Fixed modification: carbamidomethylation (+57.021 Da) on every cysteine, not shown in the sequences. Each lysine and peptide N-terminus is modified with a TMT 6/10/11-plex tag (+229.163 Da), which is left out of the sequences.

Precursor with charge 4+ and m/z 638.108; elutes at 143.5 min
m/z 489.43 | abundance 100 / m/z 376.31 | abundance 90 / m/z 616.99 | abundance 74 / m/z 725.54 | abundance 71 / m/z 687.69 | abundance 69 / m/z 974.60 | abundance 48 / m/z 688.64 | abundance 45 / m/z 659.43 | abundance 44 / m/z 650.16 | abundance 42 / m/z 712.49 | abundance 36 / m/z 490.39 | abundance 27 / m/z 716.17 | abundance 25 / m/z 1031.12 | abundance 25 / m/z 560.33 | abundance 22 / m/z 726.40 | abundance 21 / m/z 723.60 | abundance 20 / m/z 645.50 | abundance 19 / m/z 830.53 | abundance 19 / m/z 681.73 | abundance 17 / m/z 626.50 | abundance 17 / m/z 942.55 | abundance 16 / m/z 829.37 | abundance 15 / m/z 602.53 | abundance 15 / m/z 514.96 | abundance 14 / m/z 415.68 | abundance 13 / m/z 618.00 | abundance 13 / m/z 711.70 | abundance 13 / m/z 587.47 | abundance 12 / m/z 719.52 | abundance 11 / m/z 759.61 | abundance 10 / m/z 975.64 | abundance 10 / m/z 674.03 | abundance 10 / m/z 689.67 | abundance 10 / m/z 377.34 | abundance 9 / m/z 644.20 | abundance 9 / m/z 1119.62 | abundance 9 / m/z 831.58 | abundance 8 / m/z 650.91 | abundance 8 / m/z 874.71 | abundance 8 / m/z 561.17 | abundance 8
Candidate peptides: {"TALMLACEIGSSNAVEALIK": "90%"}
Chemical formula: C105[13C]8H195N25[15N]2O34S2
Theoretical neutral mass: 2548.4010 Da
Explained intensity: 56%
Bonds covered: 10 of 19
Taxon: Homo sapiens
Precursor neutral mass: 2548.403 Da
Stretches of unproven order: T1-L5, C7-E8, S12-V15, E16-A17
Matched peaks:
| m/z | ion |
|---|---|
| 376.31 | y1 |
| 377.34 | y1 isotope |
| 489.43 | y2 |
| 490.39 | y2 isotope |
| 560.33 | b8++ |
| 587.47 | y9++ |
| 602.53 | y3 |
| 616.99 | b9++ |
| 645.50 | b10++ |
| 659.43 | y11++ |
| 716.17 | y12++ |
| 723.60 | b12-H2O++ |
| 759.61 | b5 |
| 830.53 | b6 |
| 831.58 | b6 isotope |
| 874.71 | b15++ |
| 974.60 | b17++ |
| 1031.12 | b18++ |
| 1119.62 | b8 |

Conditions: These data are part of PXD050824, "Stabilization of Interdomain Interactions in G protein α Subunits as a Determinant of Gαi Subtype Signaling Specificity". Origin (species): Homo sapiens. On-bead tryptic digestion of proximity-labeled proteins, TMT 11-plex labeling, high-pH reversed-phase fractionation into eight fractions; nanoLC C18 50 cm, Orbitrap Fusion with multinotch SPS-MS3 quantitation. For digestion, trypsin was used. The fragmentation method was CID, and the measurements were made on Orbitrap Fusion. Fragment m/z values are accurate only to about 0.5.